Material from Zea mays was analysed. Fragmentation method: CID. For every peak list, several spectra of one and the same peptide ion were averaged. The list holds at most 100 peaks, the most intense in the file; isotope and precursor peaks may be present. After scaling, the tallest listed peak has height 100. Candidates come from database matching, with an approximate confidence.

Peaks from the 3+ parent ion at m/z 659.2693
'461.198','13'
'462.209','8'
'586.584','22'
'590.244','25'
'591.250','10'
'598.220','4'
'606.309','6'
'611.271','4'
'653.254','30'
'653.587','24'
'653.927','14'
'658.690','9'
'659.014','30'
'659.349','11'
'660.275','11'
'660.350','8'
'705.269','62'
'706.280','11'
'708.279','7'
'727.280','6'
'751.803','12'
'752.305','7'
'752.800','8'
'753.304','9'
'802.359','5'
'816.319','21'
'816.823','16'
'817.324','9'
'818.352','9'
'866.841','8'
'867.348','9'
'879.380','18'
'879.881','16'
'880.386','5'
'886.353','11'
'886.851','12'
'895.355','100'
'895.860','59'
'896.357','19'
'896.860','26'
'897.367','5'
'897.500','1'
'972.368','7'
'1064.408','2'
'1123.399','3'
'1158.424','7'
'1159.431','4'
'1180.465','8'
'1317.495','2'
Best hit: GEGTESVHDMDIDEDNGR (0.99)
PTMs: none
Monoisotopic mass: 1974.7861 Da
Explained intensity: 75%
Cleavages seen: 10 of 17
Fragment assignments: 461.198: y4; 590.244: y5; 705.269: y6; 818.352: y7; 1064.408: y9; 708.279: y12²⁺; 751.803: y13²⁺; 816.319: y14²⁺; 866.841: y15²⁺; 895.355: y16²⁺; 1158.424: b11; 886.353: y16-H2O²⁺; 653.254: precursor-H2O³⁺; 462.209: y4 M+1; 591.250: y5 M+1; 653.587: precursor-H2O³⁺ M+1; 653.927: precursor-H2O³⁺ M+2; 706.280: y6 M+1; 752.305: y13²⁺ M+1; 752.800: y13²⁺ M+2; 753.304: y13²⁺ M+3; 816.823: y14²⁺ M+1; 817.324: y14²⁺ M+2; 867.348: y15²⁺ M+1; 886.851: y16-H2O²⁺ M+1; 895.860: y16²⁺ M+1; 896.357: y16²⁺ M+2; 896.860: y16²⁺ M+3; 1159.431: b11 M+1